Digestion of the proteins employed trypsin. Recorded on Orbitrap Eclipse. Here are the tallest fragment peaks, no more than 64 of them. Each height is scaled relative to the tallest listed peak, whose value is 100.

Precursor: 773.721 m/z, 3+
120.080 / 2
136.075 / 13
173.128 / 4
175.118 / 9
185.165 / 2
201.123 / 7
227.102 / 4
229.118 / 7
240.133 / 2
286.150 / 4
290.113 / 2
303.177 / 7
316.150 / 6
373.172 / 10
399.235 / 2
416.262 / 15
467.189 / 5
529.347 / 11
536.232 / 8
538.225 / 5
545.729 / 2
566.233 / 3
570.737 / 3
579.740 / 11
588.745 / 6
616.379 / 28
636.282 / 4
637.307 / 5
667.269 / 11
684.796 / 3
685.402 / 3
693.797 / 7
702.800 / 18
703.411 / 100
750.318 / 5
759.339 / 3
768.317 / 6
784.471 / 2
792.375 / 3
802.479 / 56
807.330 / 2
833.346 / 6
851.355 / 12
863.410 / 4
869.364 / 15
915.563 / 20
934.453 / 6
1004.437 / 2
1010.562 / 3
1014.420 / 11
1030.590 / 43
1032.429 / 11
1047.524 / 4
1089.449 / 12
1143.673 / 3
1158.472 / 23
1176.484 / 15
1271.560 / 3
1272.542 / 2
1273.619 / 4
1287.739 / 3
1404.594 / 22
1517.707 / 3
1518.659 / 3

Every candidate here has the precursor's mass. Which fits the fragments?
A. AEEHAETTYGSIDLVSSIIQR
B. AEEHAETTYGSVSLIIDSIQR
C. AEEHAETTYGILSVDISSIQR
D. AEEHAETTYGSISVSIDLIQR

Chosen: A (AEEHAETTYGSIDLVSSIIQR). How many b and y ions does each candidate match? 23 for A, 14 for B, 12 for C and 16 for D.

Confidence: firm
Explained peaks: 175.118 [y1], 303.177 [y2], 416.262 [y3], 529.347 [y4], 616.379 [y5], 703.411 [y6], 802.479 [y7], 915.563 [y8], 1030.590 [y9], 1143.673 [y10], 1287.739 [y12], 467.189 [b4], 538.225 [b5], 667.269 [b6], 768.317 [b7], 869.364 [b8], 1032.429 [b9], 1089.449 [b10], 1176.484 [b11], 588.745 [b11++], 1404.594 [b13], 702.800 [b13++], 759.339 [b14++], 286.150 [y2-NH3], 399.235 [y3-NH3], 685.402 [y6-H2O], 784.471 [y7-H2O], 851.355 [b8-H2O], 1014.420 [b9-H2O], 1158.472 [b11-H2O], 579.740 [b11-H2O++], 1271.560 [b12-H2O], 636.282 [b12-H2O++], 693.797 [b13-H2O++], 1004.437 [a9], 173.128 [int(SI-CO)], 201.123 [int(SI)], 229.118 [int(ID)], 316.150 [int(SID)], 373.172 [int(GSID)], 136.075 [Y immonium]